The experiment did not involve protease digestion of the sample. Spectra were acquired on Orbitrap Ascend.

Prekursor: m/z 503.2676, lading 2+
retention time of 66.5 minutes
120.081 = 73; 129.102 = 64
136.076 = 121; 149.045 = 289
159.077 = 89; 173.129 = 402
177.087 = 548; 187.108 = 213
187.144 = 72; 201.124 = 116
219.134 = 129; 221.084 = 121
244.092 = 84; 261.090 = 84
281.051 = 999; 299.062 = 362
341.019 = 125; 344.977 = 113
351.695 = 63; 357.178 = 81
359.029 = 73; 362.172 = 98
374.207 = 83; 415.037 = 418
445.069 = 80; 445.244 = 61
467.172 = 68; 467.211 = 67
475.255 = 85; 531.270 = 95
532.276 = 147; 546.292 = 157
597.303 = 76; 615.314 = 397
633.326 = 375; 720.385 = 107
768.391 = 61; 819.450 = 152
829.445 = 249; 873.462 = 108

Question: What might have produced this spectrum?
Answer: TPYIASPVSA - 99%

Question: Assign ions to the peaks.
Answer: y2 (177.087), b3 (362.172), b4 (475.255), b5 (546.292), b6 (633.326), b8 (829.445), y2-18 (159.077), b6-18 (615.314), int. PYI (374.207), int. PYIA (445.244), int. PYIAS (532.276), Y immonium (136.076)

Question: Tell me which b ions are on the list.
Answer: b3, b4, b5, b6 and b8.

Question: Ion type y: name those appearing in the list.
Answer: y2.

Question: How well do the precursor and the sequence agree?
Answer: The calculated m/z comes out at 503.2662, for an error of +2.8 ppm.